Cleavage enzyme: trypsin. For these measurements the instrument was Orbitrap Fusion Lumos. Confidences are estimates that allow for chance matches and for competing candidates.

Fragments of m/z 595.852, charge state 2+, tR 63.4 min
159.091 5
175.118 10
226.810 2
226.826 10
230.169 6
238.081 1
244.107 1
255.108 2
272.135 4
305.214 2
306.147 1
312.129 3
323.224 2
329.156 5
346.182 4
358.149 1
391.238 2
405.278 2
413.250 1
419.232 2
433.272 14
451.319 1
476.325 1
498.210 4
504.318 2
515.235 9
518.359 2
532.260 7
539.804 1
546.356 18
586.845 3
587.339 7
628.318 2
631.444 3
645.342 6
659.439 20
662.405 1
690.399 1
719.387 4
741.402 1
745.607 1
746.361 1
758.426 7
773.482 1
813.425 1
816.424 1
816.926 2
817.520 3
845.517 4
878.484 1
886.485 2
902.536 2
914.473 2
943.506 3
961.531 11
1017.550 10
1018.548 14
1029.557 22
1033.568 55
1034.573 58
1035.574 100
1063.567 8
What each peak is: 175.118 y1 +R, 346.182 y3 +GN, 532.260 y4 +W, 645.342 y5 +L, 758.426 y6 +L, 433.272 b1 +(+304.21)-Q, 546.356 b2 +L, 659.439 b3 +L, 845.517 b4 +W, 902.536 b5 +G, 272.135 y2-NH3, 329.156 y3-NH3, 515.235 y4-NH3, 628.318 y5-NH3, 741.402 y6-NH3, 405.278 a1, 518.359 a2, 631.444 a3, 817.520 a4, 586.845 prec-H2O^2, 587.339 prec-NH3^2, 358.149 WGN internal, 413.250 LLW internal, 159.091 W immonium, 305.214 intact tag
Peptide call: (+304.21)-QLLWGNR
Probability correct: 99%
Matched intensity: 30%
Cleavages seen: 6 of 6
Observed mass: 1189.689 Da